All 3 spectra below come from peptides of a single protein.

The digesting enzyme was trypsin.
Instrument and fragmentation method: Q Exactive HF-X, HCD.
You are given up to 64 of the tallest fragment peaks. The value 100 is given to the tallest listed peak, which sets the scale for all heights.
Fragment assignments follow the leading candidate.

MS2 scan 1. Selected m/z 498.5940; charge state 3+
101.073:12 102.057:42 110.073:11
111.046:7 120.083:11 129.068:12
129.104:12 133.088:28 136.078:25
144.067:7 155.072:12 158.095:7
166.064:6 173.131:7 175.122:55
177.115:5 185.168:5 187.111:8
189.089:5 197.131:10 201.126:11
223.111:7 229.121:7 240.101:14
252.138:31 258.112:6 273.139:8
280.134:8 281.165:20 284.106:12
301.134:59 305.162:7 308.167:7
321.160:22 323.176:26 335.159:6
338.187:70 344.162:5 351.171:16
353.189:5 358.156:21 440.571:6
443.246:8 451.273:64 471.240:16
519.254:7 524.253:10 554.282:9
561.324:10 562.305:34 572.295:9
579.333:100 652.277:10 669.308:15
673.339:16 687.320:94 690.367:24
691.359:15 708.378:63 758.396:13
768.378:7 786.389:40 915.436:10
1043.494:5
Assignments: 101.07 -> imm. Q | 102.06 -> imm. E | 110.07 -> imm. H | 136.08 -> imm. Y | 158.10 -> y1-NH3 | 175.12 -> y1 | 201.13 -> int. VE-CO | 229.12 -> int. VE | 240.10 -> int. EQ-H2O | 258.11 -> int. EQ | 273.14 -> a2 | 301.13 -> b2 | 321.16 -> y2-NH3 | 335.16 -> b6-H2O²⁺ | 338.19 -> y2 | 344.16 -> b6²⁺ | 358.16 -> b3 | 443.25 -> a4 | 451.27 -> y3 | 471.24 -> b4 | 554.28 -> b5-H2O | 561.32 -> y4-H2O | 562.31 -> y4-NH3 | 572.30 -> b5 | 579.33 -> y4 | 669.31 -> b6-H2O | 687.32 -> b6 | 690.37 -> y5-H2O | 708.38 -> y5 | 758.40 -> a7 | 768.38 -> b7-H2O | 786.39 -> b7 | 915.44 -> b8 | 1043.49 -> b9
Matches:
  YHGLTDVEQIYR - secure

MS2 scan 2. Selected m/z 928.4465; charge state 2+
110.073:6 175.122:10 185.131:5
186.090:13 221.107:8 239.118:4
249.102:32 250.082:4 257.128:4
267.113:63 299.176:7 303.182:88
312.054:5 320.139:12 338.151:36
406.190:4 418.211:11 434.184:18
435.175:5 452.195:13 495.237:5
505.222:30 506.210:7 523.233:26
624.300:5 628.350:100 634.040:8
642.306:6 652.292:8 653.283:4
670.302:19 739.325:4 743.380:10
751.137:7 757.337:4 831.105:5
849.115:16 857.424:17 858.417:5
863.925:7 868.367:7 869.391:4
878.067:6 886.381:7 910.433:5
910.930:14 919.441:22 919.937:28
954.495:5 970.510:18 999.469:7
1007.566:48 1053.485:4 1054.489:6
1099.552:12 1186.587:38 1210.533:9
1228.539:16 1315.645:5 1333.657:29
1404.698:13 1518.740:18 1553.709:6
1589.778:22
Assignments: 110.07 -> imm. H | 175.12 -> y1 | 186.09 -> int. AN | 239.12 -> a2 | 249.10 -> b2-H2O | 257.13 -> int. ANA | 267.11 -> b2 | 303.18 -> y2 | 320.14 -> b3-H2O | 338.15 -> b3 | 418.21 -> y3 | 434.18 -> b4-H2O | 452.20 -> b4 | 495.24 -> a5 | 505.22 -> b5-H2O | 506.21 -> b5-NH3 | 523.23 -> b5 | 628.35 -> y5 | 642.31 -> a6 | 652.29 -> b6-H2O | 653.28 -> b6-NH3 | 670.30 -> b6 | 739.33 -> b7-H2O | 743.38 -> y6 | 757.34 -> b7 | 857.42 -> y7 | 863.93 -> y15²⁺ | 868.37 -> b8-H2O | 886.38 -> b8 | 919.44 -> precursor-H2O²⁺ | 919.94 -> precursor-NH3²⁺ | 970.51 -> y8 | 999.47 -> b9 | 1099.55 -> y9 | 1186.59 -> y10 | 1210.53 -> b11-H2O | 1228.54 -> b11 | 1315.65 -> y11-H2O | 1333.66 -> y11 | 1404.70 -> y12 | 1518.74 -> y13 | 1553.71 -> b14 | 1589.78 -> y14
Matches:
  EHANAFSELNDPIDQR - secure

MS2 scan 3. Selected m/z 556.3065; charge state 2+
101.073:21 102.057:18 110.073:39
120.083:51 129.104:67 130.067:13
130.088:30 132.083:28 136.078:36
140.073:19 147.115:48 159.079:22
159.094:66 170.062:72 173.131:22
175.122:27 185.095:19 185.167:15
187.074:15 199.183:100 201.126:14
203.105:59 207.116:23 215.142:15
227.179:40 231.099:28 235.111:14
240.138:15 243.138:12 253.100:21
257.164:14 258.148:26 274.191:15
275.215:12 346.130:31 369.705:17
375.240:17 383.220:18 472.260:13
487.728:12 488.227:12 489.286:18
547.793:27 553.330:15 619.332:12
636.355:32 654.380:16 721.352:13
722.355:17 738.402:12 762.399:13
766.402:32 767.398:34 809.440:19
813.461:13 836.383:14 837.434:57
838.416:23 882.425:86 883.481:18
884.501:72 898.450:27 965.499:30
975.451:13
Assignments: 101.07 -> imm. Q | 120.08 -> imm. F | 129.10 -> y1-H2O | 130.09 -> y1-NH3 | 147.12 -> y1 | 173.13 -> a2 | 201.13 -> b2 | 257.16 -> y2-H2O | 258.15 -> y2-NH3 | 472.26 -> b4 | 547.79 -> precursor-NH3²⁺ | 619.33 -> b5 | 738.40 -> a6 | 766.40 -> b6 | 809.44 -> a7 | 837.43 -> b7 | 965.50 -> b8
Matches:
  SLRDFFAQK - secure

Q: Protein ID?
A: Lysine--tRNA ligase (lysS, A0A291BXU3, Brochothrix thermosphacta).

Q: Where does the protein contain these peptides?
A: YHGLTDVEQIYR (159-170), SLRDFFAQK (195-203), EHANAFSELNDPIDQR (422-437).

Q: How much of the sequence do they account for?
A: 37 of 506 residues; coverage 7%.